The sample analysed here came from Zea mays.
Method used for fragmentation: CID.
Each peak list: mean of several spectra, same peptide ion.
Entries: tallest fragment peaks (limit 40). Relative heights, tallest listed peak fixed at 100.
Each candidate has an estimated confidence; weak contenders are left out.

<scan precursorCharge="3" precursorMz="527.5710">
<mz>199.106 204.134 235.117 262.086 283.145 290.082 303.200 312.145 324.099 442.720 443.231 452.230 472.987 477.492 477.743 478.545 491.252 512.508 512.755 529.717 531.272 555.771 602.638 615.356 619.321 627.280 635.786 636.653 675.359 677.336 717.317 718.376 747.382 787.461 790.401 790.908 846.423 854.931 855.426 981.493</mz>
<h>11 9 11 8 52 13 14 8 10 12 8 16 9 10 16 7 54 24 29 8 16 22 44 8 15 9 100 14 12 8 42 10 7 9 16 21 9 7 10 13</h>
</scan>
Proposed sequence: FYC[+57.0215]EPHQGAGMVGK
Confidence: 0.99
Modifications: carbamidomethylation on C3 | Molecular formula: C69H101N19O20S2 | Matched intensity: 48% | Cleavages seen: 9 of 13
Annotated peaks: 204.134 is y2, 235.117 is internal-PH, 262.086 is internal-C[+57.0215]E-CO, 283.145 is a2, 290.082 is internal-C[+57.0215]E, 303.200 is y3, 324.099 is internal-YC[+57.0215], 442.720 is y9^2, 478.545 is y13^3, 555.771 is y11^2, 619.321 is y7, 627.280 is y12-NH3^2, 635.786 is y12^2, 717.317 is y13^2, 747.382 is y8, 981.493 is y10